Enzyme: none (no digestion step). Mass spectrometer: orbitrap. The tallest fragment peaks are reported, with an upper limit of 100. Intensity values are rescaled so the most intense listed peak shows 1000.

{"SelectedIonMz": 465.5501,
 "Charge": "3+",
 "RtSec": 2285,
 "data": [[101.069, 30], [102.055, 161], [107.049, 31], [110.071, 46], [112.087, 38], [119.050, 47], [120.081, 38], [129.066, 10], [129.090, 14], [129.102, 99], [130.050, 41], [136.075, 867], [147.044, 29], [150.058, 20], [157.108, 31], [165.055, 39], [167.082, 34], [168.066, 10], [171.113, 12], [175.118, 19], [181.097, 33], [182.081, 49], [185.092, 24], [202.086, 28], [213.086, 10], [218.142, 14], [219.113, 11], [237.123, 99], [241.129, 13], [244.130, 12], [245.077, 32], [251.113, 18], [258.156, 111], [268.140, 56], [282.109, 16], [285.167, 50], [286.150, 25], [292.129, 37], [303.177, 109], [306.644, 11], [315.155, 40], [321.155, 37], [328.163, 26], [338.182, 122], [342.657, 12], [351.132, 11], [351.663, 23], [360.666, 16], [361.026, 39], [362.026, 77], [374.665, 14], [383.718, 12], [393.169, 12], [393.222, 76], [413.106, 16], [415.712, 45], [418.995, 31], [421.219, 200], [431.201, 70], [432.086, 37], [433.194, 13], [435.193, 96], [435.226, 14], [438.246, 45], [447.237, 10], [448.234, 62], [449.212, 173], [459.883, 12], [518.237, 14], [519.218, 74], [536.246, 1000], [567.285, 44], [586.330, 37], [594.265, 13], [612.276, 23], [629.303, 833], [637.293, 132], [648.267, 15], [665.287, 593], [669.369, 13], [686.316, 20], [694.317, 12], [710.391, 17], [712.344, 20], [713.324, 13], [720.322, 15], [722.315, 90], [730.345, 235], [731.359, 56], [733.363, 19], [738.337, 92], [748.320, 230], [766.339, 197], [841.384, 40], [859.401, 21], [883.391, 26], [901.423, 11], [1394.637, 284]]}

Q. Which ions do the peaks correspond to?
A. 182.081 [y1 +Y], 338.182 [y2 +R], 629.303 [y4 +YQ], 315.155 [y4^2], 730.345 [y5 +T], 859.401 [y6 +E], 258.156 [b2 +RT], 421.219 [b3 +Y], 536.246 [b4 +D], 665.287 [b5 +E], 766.339 [b6 +T], 321.155 [y2-17], 449.212 [y3-17], 612.276 [y4-17], 306.644 [y4-17^2], 712.344 [y5-18], 713.324 [y5-17], 841.384 [y6-18], 241.129 [b2-17], 518.237 [b4-18], 519.218 [b4-17], 648.267 [b5-17], 748.320 [b6-18], 374.665 [b6-18^2], 393.222 [a3], 637.293 [a5], 738.337 [a6], 1394.637 [precursor], 245.077 [internal-DE], 285.167 [internal-QR], 292.129 [internal-YQ], 101.069 [Imm-Q], 102.055 [Imm-E], 112.087 [Imm-R-17], 136.075 [Imm-Y]

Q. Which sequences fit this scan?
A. RTYDETYQRY
Reliability: 99%